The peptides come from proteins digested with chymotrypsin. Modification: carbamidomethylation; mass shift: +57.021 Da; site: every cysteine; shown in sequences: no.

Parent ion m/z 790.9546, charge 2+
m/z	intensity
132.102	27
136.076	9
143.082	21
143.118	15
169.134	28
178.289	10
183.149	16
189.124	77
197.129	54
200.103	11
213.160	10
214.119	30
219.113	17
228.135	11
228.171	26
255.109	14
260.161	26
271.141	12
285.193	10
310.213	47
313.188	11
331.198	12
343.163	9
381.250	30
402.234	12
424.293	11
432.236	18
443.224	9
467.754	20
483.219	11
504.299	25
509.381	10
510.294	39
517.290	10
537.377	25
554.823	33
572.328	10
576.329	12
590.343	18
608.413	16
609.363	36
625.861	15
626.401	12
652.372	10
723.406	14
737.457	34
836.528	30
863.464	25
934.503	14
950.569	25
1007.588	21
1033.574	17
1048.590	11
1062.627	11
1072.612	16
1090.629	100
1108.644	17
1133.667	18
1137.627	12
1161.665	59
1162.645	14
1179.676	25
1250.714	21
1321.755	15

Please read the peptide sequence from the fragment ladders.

The neutral mass of the precursor (m/z 790.9546, 2+) is 1579.895 Da.

Starting from water plus a proton (19.018), the y series reads from the C-terminus:
y1 132.102: +113.084 = L/I
y2 189.124: +57.022 = G
y3 260.161: +71.037 = A
y4 331.198: +71.037 = A
y5 402.234: +71.036 = A
What remains between the final y ion and the whole peptide (MH+)? 1178.67 = a stretch of undetermined residues

b ions read from the N-terminal end; the starting point is a proton (1.007):
b2 228.171: +227.164 = a gap that may be K + V (this step gives no order)
b4 424.293: +196.122 = a gap that may be P + V (this step gives no order)
b5 537.377: +113.084 = L/I
b6 608.413: +71.036 = A
b7 737.457: +129.044 = E
b8 836.528: +99.071 = V
b9 950.569: +114.041 = N
b10 1007.588: +57.019 = G
b11 1108.644: +101.056 = T
b12 1179.676: +71.032 = A
b13 1250.714: +71.038 = A
b14 1321.755: +71.041 = A
Last b -> MH+ - H2O (whole peptide): 241.14 = a gap that may be L/I + Q (this step gives no order)

That gives <227.164><196.122>LAEVNGTAAAAGL; these steps do not settle the rest. Leu and Ile weigh the same, so both are written L.

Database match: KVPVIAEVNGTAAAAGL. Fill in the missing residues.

227.164: KV, 227.163 by calculation
196.122: PV, 196.121 by calculation
The peptide's calculated mass is 1579.893 Da.

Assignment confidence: near certain
Fragment matches:
y1 132.102
internal AA 143.082
internal VP-28 169.134
y2 189.124
internal VP 197.129
internal AAG 200.103
internal VI 213.160
internal VN 214.119
b2 228.171
y3 260.161
internal VNG 271.141
internal PVI 310.213
y4-18 313.188
y4 331.198
internal EVN 343.163
internal PVIA 381.250
y5 402.234
b4 424.293
b10^2+ 504.299
a5 509.381
internal PVIAE 510.294
b5 537.377
b11^2+ 554.823
b12^2+ 590.343
b6 608.413
internal PVIAEV 609.363
b13^2+ 625.861
b14-18^2+ 652.372
b7 737.457
b8 836.528
b9 950.569
b10 1007.588
b11-18 1090.629
b11 1108.644
b12-18 1161.665
b12-17 1162.645
b12 1179.676
b13 1250.714
b14 1321.755